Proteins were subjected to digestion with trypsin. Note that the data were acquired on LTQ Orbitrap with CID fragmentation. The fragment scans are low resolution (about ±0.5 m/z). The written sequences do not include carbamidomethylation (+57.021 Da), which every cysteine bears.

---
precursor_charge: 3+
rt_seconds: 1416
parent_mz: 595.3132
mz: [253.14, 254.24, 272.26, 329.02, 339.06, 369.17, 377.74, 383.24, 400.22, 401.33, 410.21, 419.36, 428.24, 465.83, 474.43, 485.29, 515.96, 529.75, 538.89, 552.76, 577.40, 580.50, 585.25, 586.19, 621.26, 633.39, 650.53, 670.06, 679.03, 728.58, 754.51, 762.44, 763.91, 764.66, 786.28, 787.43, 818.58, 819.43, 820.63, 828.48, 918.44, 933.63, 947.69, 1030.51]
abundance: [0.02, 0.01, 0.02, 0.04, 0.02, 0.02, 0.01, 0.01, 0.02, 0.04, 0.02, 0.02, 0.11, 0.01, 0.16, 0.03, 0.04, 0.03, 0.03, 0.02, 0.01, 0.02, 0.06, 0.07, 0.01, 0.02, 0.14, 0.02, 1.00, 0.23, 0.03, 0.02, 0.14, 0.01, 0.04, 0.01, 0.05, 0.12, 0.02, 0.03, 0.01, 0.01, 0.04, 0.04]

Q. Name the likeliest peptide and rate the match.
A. GAEAVGIRPDSQSDIIR
Assignment confidence: 99%

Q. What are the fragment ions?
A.
y3	401.33
b5	428.24
b6	485.29
y9(2+)	515.96
y11(2+)	650.53
y12-18(2+)	670.06
y12(2+)	679.03
y13(2+)	728.58
b8	754.51
y14(2+)	763.91
y7	818.58
y15-18(2+)	819.43
y15(2+)	828.48
y9	1030.51

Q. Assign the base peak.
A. Assignment for m/z 679.03: y12(2+), i.e. the last 12 residues (GIRPDSQSDIIR), charge 2+.

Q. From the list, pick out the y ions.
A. y3, y7, y9, y11, y12, y13, y14 and y15.